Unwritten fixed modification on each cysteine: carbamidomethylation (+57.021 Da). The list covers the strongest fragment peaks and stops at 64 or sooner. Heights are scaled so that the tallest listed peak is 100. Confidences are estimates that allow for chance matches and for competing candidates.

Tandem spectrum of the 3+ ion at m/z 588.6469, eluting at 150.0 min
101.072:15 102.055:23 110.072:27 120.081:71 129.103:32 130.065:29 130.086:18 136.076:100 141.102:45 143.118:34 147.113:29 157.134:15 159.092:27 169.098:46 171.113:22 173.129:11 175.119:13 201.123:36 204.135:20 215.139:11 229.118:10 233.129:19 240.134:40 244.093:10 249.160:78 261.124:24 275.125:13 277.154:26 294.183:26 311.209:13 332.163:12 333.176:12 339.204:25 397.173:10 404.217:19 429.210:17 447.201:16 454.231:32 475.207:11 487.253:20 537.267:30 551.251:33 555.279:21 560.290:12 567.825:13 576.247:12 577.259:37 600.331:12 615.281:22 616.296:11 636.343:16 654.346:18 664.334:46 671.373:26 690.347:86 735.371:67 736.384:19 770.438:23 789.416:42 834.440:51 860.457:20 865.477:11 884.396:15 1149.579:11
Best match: LYPAAVDTVVAIM(ox)AEGK (confidence 0.99)
Mods: oxidation on M13
Elemental formula: C79H130N18O25S
Monoisotopic mass: 1762.9175 Da
Explained intensity: 45%
Cleavages seen: 10 of 16
Organism: Gallus gallus
Precursor neutral mass: 1762.919 Da
Order not fixed by the main ion series: L1-Y2, P3-V6, D7-V9
Peak labels:
- y1, 147.113
- y2, 204.135
- y3, 333.176
- y4, 404.217
- y5, 551.251
- y6, 664.334
- y7, 735.371
- y8, 834.440
- y11, 1149.579
- b2, 277.154
- y1-18, 129.103
- y1-17, 130.086
- y5-64, 487.253
- y7-64, 671.373
- y8-64, 770.438
- a2, 249.160
- int PAA, 240.134
- int YPA, 332.163
- int PAAV, 339.204
- int PAAVD, 454.231
- int PAAVDT, 555.279
- imm. E, 102.055
- imm. Y, 136.076

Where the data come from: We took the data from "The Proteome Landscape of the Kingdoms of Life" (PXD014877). Sample conditions: organism: Gallus gallus; fraction: high-pH fraction 7. The protease used was trypsin. Instrument: Q Exactive; fragmentation: HCD.